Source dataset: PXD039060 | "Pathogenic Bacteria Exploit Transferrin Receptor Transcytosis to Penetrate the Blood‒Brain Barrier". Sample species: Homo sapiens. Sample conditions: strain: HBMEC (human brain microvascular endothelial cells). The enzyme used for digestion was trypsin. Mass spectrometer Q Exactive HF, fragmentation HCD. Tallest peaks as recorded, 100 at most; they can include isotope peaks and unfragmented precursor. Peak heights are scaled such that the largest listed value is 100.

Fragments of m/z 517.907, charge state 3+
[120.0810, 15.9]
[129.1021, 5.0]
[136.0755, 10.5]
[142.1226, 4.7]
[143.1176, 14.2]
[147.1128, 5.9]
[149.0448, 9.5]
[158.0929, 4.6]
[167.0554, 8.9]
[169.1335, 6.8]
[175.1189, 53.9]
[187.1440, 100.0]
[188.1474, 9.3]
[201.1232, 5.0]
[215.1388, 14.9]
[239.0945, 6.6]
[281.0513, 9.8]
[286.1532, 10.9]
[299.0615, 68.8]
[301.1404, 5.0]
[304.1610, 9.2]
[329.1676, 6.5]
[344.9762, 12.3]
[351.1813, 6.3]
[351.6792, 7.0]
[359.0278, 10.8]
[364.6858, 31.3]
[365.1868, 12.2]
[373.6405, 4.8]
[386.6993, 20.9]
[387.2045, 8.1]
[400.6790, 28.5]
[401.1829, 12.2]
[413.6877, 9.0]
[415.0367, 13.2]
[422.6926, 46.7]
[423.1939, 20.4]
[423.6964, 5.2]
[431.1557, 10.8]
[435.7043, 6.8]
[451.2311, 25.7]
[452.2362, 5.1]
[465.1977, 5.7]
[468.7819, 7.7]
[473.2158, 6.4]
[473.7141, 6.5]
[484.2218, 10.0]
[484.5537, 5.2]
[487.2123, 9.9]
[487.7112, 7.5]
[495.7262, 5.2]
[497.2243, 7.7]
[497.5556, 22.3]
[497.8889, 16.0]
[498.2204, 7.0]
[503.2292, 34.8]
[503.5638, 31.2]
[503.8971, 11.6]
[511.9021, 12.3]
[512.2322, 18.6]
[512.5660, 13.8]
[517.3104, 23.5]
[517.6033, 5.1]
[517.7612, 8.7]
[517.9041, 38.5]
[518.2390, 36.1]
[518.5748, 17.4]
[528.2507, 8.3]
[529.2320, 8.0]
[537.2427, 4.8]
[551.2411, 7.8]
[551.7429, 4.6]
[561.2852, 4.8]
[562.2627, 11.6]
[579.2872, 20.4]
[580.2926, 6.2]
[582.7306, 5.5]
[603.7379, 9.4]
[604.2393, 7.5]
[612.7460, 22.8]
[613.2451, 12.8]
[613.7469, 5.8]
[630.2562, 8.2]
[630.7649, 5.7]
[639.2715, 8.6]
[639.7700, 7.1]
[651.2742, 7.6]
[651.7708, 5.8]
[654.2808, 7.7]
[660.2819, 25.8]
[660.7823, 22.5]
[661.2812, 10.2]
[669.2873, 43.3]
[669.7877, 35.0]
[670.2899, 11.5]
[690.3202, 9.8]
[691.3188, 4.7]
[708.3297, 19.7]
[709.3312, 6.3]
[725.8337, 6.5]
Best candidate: TIISYIDEQFER + a calcium ion in place of two protons (+37.947 Da) (site open), probability 0.90
Source protein: Septin-2 (SEPTIN2, Q15019)
Location: 117-128
Species: Homo sapiens
Matched peaks: 175.1189 -> y1 | 304.1610 -> y2 | 451.2311 -> y3 | 579.2872 -> y4 | 708.3297 -> y5 | 431.1557 -> y6(2+) | 612.7460 -> y9(2+) | 669.2873 -> y10(2+) | 725.8337 -> y11(2+) | 484.2218 -> y11(3+) | 215.1388 -> b2 | 158.0929 -> y1-17 | 286.1532 -> y2-18 | 562.2627 -> y4-17 | 690.3202 -> y5-18 | 603.7379 -> y9-18(2+) | 660.2819 -> y10-18(2+) | 187.1440 -> a2 | 511.9021 -> prec-18(3+) | 512.2322 -> prec-17(3+) | 517.9041 -> prec(3+) | 201.1232 -> internal IS | 120.0810 -> imm(F) | 136.0755 -> imm(Y) | 188.1474 -> a2 13C | 452.2362 -> y3 13C | 484.5537 -> y11(3+) 13C | 512.5660 -> prec-17(3+) 13C | 518.2390 -> prec(3+) 13C | 518.5748 -> prec(3+) 13C2 | 580.2926 -> y4 13C | 604.2393 -> y9-18(2+) 13C | 613.2451 -> y9(2+) 13C | 613.7469 -> y9(2+) 13C2 | 660.7823 -> y10-18(2+) 13C | 661.2812 -> y10-18(2+) 13C2 | 669.7877 -> y10(2+) 13C | 670.2899 -> y10(2+) 13C2 | 691.3188 -> y5-18 13C | 709.3312 -> y5 13C